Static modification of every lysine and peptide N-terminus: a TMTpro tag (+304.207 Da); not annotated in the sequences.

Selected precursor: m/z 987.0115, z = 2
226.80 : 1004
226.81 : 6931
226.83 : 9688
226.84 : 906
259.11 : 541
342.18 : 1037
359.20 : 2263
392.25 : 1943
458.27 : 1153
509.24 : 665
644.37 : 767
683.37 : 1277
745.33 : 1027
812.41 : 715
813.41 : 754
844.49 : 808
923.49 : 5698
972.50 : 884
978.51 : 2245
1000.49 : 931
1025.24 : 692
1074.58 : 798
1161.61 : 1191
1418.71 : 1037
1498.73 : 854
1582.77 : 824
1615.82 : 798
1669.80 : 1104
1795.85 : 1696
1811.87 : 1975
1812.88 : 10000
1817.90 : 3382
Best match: SYQESTESISVVPSR
Certainty: 99%
Next best: n/a
PTMs: only the fixed ones
Molecular formula: C78[13C]7H138N20[15N]2O31
Theoretical neutral mass: 1972.0074 Da
Intensity explained: 26%
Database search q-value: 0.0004
Protein's organism: Bdellovibrio bacteriovorus
Order taken from the database: S8-I9, S10-V11, P13-R15
Marked peaks: y3 = 359.20 | y4 = 458.27 | y6 = 644.37 | y8 = 844.49 | y10 = 1074.58 | y11 = 1161.61 | y13 = 1418.71 | b1 = 392.25 | b3 = 683.37 | b4 = 812.41 | b6 = 1000.49 | y3-NH3 = 342.18 | b11-NH3 = 1498.73 | precursor-NH3++ = 978.51

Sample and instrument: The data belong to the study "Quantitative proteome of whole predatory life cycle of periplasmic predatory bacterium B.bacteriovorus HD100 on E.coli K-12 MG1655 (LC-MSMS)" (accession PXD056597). Source organism: Bdellovibrio bacteriovorus HD100. For digestion, trypsin was used. The measurements were made on Orbitrap Fusion Lumos.